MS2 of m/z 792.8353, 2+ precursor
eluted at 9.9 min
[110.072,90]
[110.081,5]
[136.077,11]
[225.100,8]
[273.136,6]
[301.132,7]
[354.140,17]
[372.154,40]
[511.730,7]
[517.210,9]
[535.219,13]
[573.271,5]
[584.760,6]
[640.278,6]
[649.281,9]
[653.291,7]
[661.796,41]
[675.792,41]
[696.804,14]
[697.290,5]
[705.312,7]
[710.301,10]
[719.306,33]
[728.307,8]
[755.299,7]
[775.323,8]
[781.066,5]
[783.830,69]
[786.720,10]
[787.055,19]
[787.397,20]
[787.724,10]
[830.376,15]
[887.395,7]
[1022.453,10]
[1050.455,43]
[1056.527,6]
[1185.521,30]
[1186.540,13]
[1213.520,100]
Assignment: GTEERQEGYYHSE, 99%
Modifications: none
Molecular formula: C66H93N19O27
Monoisotopic mass: 1583.6488 Da
Backbone bonds with an ion: 9 of 12
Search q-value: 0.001
Source protein: Heat shock protein Hsp20 (SAMN02745219_03174, A0A1M6LKM2)
Residues: 83-95
Observed mass: 1583.656 Da
Cleavage: one end was not made by the enzyme
Peak labels: immonium H (110.072), immonium Y (136.077), int HS (225.100), int YH-28 (273.136), int YH (301.132), y3-18 (354.140), y3 (372.154), y4-18 (517.210), y4 (535.219), b5 (573.271), y9^2 (584.760), y10-18^2 (640.278), y10^2 (649.281), b11^2 (675.792), b12-18^2 (710.301), b12^2 (719.306), y6 (755.299), parent-18^2 (783.830), b7 (830.376), b8 (887.395), b9 (1050.455), a10 (1185.521), b10 (1213.520)

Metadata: Sampled organism(s): Desulfofundulus sp. TPOSR. The sample: strain: TPOSR (DSM 110707); genome: GCF_011393055.1; material: cells; treatment: methanol (20 mM) as electron donor; time: mid-exponential phase. Enzyme used for proteolysis: trypsin. Tandem mass spectra were obtained on Orbitrap Exploris 480 by means of HCD fragmentation.